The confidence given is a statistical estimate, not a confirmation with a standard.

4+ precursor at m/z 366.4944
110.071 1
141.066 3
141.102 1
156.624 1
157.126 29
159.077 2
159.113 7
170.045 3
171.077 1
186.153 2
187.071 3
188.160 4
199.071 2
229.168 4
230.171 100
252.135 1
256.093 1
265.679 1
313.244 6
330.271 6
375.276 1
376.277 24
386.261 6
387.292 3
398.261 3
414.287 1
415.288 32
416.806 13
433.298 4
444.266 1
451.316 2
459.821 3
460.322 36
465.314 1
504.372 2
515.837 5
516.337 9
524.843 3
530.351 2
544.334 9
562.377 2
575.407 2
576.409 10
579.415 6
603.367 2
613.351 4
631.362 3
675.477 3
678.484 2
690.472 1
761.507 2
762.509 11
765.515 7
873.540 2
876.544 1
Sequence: K(+229.16)GESVK(+229.16)K(+229.16)
Confidence: 70%
Observed mass: 1461.948 Da
Fragment ions: 230.17 (cleaved tag), 460.32 (y4++), 415.29 (b2), 376.28 (y1), 416.81 (y3++), 544.33 (b3), 516.34 (a3), 330.27 (a1), 515.84 (y5-H2O++), 613.35 (b4-H2O), 631.36 (b4), 387.29 (a2), 398.26 (b2-NH3), 524.84 (y5++), 603.37 (a4), 451.32 (y4-H2O++)

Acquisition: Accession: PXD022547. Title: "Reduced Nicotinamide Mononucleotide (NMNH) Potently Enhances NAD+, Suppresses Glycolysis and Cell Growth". The sample derives from Homo sapiens. Experimental condition: material: cultured cells. Cleaved with trypsin. Measured on Orbitrap Fusion Lumos (HCD).